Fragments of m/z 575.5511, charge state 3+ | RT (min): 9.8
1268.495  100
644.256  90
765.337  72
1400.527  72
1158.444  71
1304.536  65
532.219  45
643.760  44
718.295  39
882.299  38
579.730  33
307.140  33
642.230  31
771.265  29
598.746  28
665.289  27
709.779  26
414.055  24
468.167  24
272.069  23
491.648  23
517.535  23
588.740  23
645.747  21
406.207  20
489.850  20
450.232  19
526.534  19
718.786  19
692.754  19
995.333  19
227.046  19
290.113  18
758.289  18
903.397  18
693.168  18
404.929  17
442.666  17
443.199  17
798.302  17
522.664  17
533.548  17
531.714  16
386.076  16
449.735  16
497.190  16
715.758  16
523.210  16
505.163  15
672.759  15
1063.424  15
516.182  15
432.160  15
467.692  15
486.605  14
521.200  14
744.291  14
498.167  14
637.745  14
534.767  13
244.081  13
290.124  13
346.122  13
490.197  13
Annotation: 644.256 y10-NH3 2+, 765.337 y6, 1400.527 b11-H2O, 1158.444 y9-H2O, 1304.536 y10, 643.760 y10-H2O 2+, 718.295 y11 2+, 579.730 y9-H2O 2+, 307.140 y2, 709.779 y11-NH3 2+, 272.069 b2-H2O, 588.740 y9 2+, 406.207 y3, 290.113 y2-NH3, 443.199 y7-NH3 2+, 798.302 y12 2+, 522.664 b8-NH3 2+, 531.714 y8 2+, 523.210 y8-NH3 2+
Sequences that fit:
1. EC[Carbamidomethyl]MQNC[Carbamidomethyl]HTEEVC[Carbamidomethyl]K - 0.99
Chemical formula: C65H105N21O26S4
Calculated monoisotopic mass: 1723.6422 Da
Intensity explained: 43%
Bond coverage: 8 of 12
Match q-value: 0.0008
Observed mass: 1723.631 Da
Residues whose order the peaks leave open: C6-H7, T8-E10, C12-K13

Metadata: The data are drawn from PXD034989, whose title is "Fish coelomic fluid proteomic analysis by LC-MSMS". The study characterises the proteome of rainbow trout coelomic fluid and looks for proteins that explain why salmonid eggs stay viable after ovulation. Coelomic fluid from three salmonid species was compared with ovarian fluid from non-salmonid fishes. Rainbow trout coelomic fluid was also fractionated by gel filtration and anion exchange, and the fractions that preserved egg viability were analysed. Proteins were digested with trypsin. What were the spectra measured on? timsTOF Pro.